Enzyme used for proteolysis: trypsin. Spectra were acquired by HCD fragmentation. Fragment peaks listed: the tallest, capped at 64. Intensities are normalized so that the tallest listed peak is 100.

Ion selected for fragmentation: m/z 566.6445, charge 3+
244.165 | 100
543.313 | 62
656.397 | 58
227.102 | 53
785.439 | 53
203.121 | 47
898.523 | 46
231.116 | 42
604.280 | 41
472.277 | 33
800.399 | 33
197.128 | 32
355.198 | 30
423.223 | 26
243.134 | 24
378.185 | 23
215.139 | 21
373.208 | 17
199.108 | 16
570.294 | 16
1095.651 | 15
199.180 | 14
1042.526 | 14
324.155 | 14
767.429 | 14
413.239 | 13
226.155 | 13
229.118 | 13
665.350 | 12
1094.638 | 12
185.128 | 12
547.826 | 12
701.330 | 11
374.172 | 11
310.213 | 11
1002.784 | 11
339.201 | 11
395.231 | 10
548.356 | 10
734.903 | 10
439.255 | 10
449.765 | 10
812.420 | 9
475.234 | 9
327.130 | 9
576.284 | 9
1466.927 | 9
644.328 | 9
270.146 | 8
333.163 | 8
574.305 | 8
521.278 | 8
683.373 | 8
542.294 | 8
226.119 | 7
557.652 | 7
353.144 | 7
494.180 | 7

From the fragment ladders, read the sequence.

The neutral mass of the precursor (m/z 566.6445, 3+) is 1696.912 Da.

Stepping through the y ions from the C-terminus, beginning from water plus a proton (19.018):
y2 244.165: +225.147 = possibly K + P (order not shown)
y3 373.208: +129.043 = E
y4 472.277: +99.069 = V
y5 543.313: +71.036 = A
y6 656.397: +113.084 = L/I
y7 785.439: +129.042 = E
y8 898.523: +113.084 = L/I
y10 1094.638: +196.115 = possibly P + V (order not shown)
Difference between MH+ and the last y ion: 603.28 = an open gap

We read the b series from the N-terminus, starting from a proton (1.007):
b2 231.116: +230.109 = possibly E + T, or M + V (order not shown)
b3 378.185: +147.069 = F
b4 475.234: +97.049 = P
b5 604.280: +129.046 = E
b6 701.330: +97.050 = P
b7 800.399: +99.069 = V
b9 1042.526: +242.127 = possibly E + L/I, or K + N (order not shown)

That gives {230.109}FPEPVLELAVE{225.147}; these steps do not settle the rest. L stands for leucine or isoleucine, which have the same mass.

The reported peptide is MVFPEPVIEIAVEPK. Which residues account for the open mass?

230.109 = MV (calculated 230.109)
225.147 = PK (calculated 225.148)
Calculated mass 1696.911 Da; observed 1696.912 Da.

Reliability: 99%
Annotation:
int IA: 185.128
int PV: 197.128
int PE-CO: 199.108
a2: 203.121
int IE-CO: 215.139
y2-H2O: 226.155
int PE: 227.102
int VE: 229.118
b2: 231.116
int IE: 243.134
y2: 244.165
int PVI: 310.213
int PEP: 324.155
y3-H2O: 355.198
y3: 373.208
int FPE: 374.172
b3: 378.185
int EIAV: 413.239
int PEPV: 423.223
int EPVI: 439.255
y8^2+: 449.765
y4: 472.277
b4: 475.234
y5: 543.313
y10^2+: 547.826
a5: 576.284
b5: 604.280
y6: 656.397
int PEPVIE: 665.350
b6: 701.330
y7-H2O: 767.429
y7: 785.439
b7: 800.399
y8: 898.523
b9: 1042.526
y10: 1094.638
y10 13C: 1095.651